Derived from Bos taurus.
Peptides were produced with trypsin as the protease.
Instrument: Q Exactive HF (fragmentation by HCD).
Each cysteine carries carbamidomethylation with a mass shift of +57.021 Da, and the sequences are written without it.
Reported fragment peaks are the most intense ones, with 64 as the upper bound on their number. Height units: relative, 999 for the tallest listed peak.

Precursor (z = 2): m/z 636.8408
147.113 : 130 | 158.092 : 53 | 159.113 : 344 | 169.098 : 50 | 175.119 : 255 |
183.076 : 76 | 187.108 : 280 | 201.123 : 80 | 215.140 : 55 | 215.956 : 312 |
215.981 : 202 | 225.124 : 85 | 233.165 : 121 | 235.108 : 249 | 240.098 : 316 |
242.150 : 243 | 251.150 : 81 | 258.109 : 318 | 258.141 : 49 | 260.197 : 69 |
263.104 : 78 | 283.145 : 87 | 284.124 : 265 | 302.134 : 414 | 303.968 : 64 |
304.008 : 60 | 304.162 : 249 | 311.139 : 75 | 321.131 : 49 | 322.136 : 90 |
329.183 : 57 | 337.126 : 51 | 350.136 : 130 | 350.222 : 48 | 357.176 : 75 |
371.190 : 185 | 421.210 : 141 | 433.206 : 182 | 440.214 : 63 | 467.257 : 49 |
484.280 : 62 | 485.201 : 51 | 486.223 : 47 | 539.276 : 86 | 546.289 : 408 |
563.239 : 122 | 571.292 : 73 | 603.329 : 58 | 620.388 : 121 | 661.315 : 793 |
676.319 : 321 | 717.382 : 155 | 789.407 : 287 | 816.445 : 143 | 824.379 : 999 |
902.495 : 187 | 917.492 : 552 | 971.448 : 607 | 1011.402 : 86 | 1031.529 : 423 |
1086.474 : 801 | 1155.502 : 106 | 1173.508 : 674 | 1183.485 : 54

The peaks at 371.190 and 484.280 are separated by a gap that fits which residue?
Observed 113.090, residue mass 113.084, matched to leucine or isoleucine (L/I).

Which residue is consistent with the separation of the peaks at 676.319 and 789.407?
The difference is 113.088, which corresponds to leucine or isoleucine (L/I), residue mass 113.084.

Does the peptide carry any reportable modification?
No, nothing to report.

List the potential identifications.
LQELILCNNR [almost certain]

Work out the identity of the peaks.
y8 1031.529
y5 676.319
y6 789.407
y1 175.119
b2 242.150
y7 902.495
b3 371.190
y4 563.239
b2-NH3 225.124
y9-H2O(2+) 571.292
b4 484.280
y1-NH3 158.092
b4-NH3 467.257
Further peaks fit a co-eluting peptide: VSDFYDIEER (2+), giving b2 187.108, b3 302.134, y2 304.162, y3 433.206, y4 546.289, y5 661.315, y6 824.379, y7 971.448, y8 1086.474, y9 1173.508